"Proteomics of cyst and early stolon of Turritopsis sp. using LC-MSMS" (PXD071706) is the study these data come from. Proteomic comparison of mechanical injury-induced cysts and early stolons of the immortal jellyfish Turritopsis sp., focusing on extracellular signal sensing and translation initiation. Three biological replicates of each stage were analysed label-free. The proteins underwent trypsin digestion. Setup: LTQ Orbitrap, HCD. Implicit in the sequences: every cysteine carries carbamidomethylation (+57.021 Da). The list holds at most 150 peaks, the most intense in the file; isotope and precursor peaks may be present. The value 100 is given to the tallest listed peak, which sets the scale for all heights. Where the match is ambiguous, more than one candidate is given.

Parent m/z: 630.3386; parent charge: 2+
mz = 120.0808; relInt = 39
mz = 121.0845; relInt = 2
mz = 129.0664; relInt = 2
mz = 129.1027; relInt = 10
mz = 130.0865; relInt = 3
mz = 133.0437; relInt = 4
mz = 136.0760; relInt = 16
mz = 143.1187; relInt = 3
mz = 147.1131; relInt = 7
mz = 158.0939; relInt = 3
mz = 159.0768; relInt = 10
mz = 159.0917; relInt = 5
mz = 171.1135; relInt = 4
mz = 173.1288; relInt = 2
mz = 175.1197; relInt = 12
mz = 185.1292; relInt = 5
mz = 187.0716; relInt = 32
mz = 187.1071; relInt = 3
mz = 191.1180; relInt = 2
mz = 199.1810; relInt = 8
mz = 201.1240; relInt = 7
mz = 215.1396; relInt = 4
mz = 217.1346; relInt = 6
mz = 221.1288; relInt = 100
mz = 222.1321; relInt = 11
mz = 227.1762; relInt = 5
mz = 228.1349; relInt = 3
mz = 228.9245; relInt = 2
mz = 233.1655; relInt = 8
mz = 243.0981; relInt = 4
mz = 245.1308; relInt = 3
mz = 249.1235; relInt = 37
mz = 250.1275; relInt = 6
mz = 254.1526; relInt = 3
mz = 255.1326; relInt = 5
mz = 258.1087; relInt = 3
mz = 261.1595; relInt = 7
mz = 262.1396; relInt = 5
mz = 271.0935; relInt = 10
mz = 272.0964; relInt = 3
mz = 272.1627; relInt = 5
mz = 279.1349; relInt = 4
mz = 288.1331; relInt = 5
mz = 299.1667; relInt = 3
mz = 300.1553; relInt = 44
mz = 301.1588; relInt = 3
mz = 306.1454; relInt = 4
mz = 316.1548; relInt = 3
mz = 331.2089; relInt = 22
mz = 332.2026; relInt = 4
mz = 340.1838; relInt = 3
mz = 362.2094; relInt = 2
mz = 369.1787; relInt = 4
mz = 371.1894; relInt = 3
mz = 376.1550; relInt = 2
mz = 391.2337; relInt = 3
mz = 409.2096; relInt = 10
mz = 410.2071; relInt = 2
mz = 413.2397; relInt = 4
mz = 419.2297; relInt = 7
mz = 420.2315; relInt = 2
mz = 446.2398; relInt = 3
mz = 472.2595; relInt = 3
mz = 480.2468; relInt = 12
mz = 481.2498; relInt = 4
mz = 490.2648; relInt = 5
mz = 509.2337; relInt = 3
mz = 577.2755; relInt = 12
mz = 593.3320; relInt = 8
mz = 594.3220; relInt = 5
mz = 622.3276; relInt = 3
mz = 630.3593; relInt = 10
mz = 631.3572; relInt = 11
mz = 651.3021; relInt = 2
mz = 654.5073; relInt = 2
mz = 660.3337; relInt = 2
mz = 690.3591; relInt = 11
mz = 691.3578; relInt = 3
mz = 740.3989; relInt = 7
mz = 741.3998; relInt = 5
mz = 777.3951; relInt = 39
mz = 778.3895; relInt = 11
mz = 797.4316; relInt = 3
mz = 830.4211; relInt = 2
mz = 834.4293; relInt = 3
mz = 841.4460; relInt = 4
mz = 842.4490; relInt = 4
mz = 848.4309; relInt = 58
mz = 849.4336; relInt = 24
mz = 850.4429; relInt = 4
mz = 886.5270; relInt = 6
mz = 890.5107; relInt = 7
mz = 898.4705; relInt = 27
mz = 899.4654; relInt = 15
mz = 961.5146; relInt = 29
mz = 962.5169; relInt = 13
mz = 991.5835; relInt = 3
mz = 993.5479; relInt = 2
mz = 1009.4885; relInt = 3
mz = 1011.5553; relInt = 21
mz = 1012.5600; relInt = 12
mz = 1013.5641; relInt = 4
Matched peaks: y1 +K 147.1131 | y2 +D 262.1396 | y3 +F 409.2096 | y4 +A 480.2468 | y5 +L 593.3320 | y6 +F 740.3989 | y7 +T 841.4460 | y8 +G 898.4705 | y9 +I 1011.5553 | b2 +TF 249.1235 | b3 +I 362.2094 | b4 +G 419.2297 | y1-H2O 129.1027 | y1-NH3 130.0865 | y9-H2O 993.5479 | a2 221.1288 | a4 391.2337 | int. IGT-H2O 254.1526 | int. IGT 272.1627 | int. GTF-H2O 288.1331 | int. GTF 306.1454 | imm(F) 120.0808 | imm(F) 13C 121.0845 | a2 13C 222.1321 | b2 13C 250.1275 | b4 13C 420.2315 | y4 13C 481.2498 | y6 13C 741.3998 | y7 13C 842.4490 | y9 13C 1012.5600 | y9 13C2 1013.5641
Top hit: TFIGTFLAFDK, secure, 99%
Modified residues: none
Molecular formula: C62H90N12O16
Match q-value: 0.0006
Neutral mass: 1258.663 Da
Residues whose order the peaks leave open: T1-F2